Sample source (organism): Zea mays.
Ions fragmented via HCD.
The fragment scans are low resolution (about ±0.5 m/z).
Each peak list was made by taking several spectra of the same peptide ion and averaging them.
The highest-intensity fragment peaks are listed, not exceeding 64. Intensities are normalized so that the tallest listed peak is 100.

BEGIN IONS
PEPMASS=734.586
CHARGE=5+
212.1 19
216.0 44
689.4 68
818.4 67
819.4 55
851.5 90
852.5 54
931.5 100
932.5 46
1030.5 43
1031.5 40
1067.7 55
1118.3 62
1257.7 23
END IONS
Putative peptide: LVSFHPVAPTQ[Deamidated]GAQTSTSEVHVHNLVIEQSLVSR
Confidence in the match: speculative, 30%
Lower-ranked matches: LVSFHPVAPTQGAQ[Deamidated]TSTSEVHVHNLVIEQSLVSR (speculative, 25%)
What each peak is, taking the likeliest candidate:
  689.4 y6
  818.4 y7
  851.5 b8
  852.5 b8 13C
  931.5 y8
  932.5 y8 13C
  1030.5 y9
  1067.7 y19²⁺
  1118.3 y20²⁺
  1257.7 y11